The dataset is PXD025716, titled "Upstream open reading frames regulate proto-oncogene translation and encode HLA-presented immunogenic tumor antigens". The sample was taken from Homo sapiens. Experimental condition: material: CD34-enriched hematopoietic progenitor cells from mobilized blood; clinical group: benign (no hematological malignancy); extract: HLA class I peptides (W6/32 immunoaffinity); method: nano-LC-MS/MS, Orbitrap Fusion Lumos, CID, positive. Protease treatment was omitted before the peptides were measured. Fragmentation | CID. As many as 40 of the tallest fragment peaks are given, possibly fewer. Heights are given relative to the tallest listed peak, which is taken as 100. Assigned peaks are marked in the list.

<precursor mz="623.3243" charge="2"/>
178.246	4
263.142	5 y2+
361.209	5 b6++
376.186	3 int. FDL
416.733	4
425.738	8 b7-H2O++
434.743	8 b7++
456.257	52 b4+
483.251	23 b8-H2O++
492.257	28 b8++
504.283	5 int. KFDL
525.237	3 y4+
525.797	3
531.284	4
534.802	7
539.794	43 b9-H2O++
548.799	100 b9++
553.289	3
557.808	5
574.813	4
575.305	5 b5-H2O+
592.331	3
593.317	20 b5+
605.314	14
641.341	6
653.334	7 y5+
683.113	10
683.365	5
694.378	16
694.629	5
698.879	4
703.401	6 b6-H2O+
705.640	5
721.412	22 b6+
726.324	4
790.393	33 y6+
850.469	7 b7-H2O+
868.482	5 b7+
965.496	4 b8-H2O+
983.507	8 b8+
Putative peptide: ARLDHKFDLM
Match probability: 0.99
Chemical formula: C55H88N16O15S
Theoretical neutral mass: 1244.6336 Da
Mass error: +0.4 ppm
Share of listed intensity explained: 80%
Backbone bonds with an ion: 6 of 9
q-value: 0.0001
Precursor neutral mass: 1244.634 Da
Residues whose order the peaks leave open: A1-D4